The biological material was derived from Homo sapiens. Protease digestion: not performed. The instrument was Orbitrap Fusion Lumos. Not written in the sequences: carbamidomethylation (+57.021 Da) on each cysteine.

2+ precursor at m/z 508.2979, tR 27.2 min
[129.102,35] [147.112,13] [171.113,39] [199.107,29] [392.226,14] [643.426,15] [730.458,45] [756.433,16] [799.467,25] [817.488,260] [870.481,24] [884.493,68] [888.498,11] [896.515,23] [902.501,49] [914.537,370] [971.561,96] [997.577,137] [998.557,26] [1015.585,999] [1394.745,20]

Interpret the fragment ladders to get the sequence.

A precursor at m/z 508.2979 with charge 2+ means a neutral mass of 1014.581 Da.

y series read C-terminus first; origin at water plus a proton (19.018):
y(n) 643.426: +624.408 = an unassigned stretch
y(n) 730.458: +87.032 = S
y(n) 817.488: +87.030 = S
y(n) 914.537: +97.049 = P
From the last y ion to the intact peptide (MH+): 101.05 = T

b ladder, read from the N-terminal end, beginning with a proton (1.007):
b2 199.107: +198.100 = maybe P + T; order not shown
b(n) 756.433: +557.326 = an unassigned stretch
b(n) 884.493: +128.060 = Q
From the last b ion up to MH+ less water: 113.08 = L/I

From b 756.433, y 643.426 and the neutral mass: 383.26 = an unassigned stretch

Together the steps give TPSS[gap 383.26]QL, with each open stretch written as its mass. L stands for leucine or isoleucine, which have the same mass.

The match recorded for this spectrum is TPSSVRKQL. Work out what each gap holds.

383.26 Da is VRK, whose residues add up to 383.264.
Peptide mass: 1014.582 Da (calculated).

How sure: secure, 99%
Peak identities: {"a2+": 171.113, "b2+": 199.107, "y5+": 643.426, "y6+": 730.458, "b7+": 756.433, "y7-H2O+": 799.467, "y7+": 817.488, "b8+": 884.493, "y8-H2O+": 896.515, "y8+": 914.537, "prec+": 1015.585}